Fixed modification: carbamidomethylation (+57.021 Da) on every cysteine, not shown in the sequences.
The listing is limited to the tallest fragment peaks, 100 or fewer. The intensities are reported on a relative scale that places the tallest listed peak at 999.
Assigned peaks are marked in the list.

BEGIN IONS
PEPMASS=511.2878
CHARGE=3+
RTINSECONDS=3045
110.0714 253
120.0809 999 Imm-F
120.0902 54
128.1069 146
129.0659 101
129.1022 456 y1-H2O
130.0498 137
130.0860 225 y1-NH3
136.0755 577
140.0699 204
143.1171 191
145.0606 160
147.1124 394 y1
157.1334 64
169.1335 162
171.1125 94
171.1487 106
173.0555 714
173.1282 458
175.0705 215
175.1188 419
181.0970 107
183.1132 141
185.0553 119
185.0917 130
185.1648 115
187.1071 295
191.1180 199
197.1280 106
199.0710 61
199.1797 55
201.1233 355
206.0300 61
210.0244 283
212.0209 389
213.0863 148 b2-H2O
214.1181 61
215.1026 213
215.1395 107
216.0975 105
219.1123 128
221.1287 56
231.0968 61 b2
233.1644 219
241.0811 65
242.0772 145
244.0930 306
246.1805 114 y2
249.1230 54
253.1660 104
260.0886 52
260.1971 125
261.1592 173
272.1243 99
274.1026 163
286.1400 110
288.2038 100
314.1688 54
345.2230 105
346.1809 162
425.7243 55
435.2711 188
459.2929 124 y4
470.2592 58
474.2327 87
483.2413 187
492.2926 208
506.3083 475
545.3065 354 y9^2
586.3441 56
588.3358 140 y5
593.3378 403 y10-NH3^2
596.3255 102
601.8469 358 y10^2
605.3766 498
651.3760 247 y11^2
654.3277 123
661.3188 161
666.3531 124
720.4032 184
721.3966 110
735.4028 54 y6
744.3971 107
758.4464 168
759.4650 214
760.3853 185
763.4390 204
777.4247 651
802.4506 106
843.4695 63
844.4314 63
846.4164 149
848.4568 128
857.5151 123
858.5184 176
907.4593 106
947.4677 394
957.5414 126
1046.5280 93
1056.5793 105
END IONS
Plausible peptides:
1. ETVIRPTFEVNVK, probability 99%
Molecular formula: C69H114N18O21; Theoretical neutral mass: 1530.8406 Da; Precursor error: +0.6 ppm; Explained intensity: 21%; Bond coverage: 8 of 12; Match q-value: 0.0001
Further peaks fit a co-eluting peptide: VTGDIVTSYIHGGGR, charge 3, m/z 511.27; its peaks: y1 at 175.1188 | b2 at 201.1233 | y4 at 346.1809 | y5 at 483.2413 | y6 at 596.3255 | y8 at 846.4164 | y9 at 947.4677

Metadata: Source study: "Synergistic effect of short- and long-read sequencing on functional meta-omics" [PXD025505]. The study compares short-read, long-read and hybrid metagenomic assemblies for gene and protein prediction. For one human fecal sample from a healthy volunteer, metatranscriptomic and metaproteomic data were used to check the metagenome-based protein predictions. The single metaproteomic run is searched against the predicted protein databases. The sample: organism: human gut metagenome; material: feces; clinical group: healthy; extract: protein fraction from sequential DNA/RNA/protein extraction, in-gel tryptic digest. For digestion, trypsin was used. Instrument used: Q Exactive HF.